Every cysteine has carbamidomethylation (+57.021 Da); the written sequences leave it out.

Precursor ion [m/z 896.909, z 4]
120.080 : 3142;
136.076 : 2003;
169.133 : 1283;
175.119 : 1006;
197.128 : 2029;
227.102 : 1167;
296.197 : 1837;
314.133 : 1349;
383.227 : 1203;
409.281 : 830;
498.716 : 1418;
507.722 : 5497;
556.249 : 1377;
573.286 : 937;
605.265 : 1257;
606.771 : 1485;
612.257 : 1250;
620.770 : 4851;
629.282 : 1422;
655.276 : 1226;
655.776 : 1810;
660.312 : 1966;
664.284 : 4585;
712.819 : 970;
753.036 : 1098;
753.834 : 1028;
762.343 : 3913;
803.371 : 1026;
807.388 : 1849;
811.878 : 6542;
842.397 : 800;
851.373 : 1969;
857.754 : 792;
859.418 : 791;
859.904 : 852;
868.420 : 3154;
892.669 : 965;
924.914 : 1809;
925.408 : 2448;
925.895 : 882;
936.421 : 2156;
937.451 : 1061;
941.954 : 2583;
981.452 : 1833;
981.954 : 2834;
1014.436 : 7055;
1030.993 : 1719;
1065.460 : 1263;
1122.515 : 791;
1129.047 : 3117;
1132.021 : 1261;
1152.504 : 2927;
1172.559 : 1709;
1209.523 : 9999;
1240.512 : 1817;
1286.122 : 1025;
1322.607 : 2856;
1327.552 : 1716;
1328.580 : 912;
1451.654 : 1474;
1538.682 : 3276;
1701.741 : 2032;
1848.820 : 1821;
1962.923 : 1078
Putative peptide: GDHRYPSSNPESPVVIFYSEIGSEEFSNFHR via the M+1 peak
Reliability: high, 90%
Theoretical neutral mass: 3582.6440 Da
Matched intensity: 91%
Species: Homo sapiens
Stretches of unproven order: G1-Y5, P6-N9, N28-H30
Fragment assignments: y_1 +R (175.119), y_4 +NFH (573.286), y_5 +S (660.312), y_6 +F (807.388), y_7 +E (936.421), y_8 +E (1065.460), y_9 +S (1152.504), y_10 +G (1209.523), y_10^2+ (605.265), y_11 +I (1322.607), y_12 +E (1451.654), y_13 +S (1538.682), y_14 +Y (1701.741), y_14^2+ (851.373), y_15 +F (1848.820), y_15^2+ (924.914), y_16^2+ +I (981.452), y_17^2+ +V (1030.993), y_19^2+ +PV (1129.047), y_19^3+ (753.036), y_20^2+ +S (1172.559), b_5 (629.282), b_9 (1014.436), b_9^2+ (507.722), b_10^2+ +P (556.249), b_11^2+ +E (620.770), b_12 +S (1327.552), b_12^2+ (664.284), b_13^2+ +P (712.819), b_14^2+ +V (762.343), b_15^2+ +V (811.878), b_16^2+ +I (868.420), b_17^2+ +F (941.954), b_5-NH3 (612.257), b_9-H2O^2+ (498.716), b_12-H2O^2+ (655.276), b_12-NH3^2+ (655.776), b_14-NH3^2+ (753.834), b_15-NH3^2+ (803.371), b_16-H2O^2+ (859.418), b_16-NH3^2+ (859.904), b_20-H2O^2+ (1122.515), int(PV-CO) (169.133), int(PV) (197.128), int(PE) (227.102), int(PVV) (296.197), int(PES) (314.133), int(SPVV) (383.227), int(PVVI) (409.281), F immonium (120.080), Y immonium (136.076), y_15^2+ isotope (925.408), y_16^2+ isotope (981.954)

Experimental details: The material is from Homo sapiens. The digest was prepared with trypsin. The fragments were produced by HCD.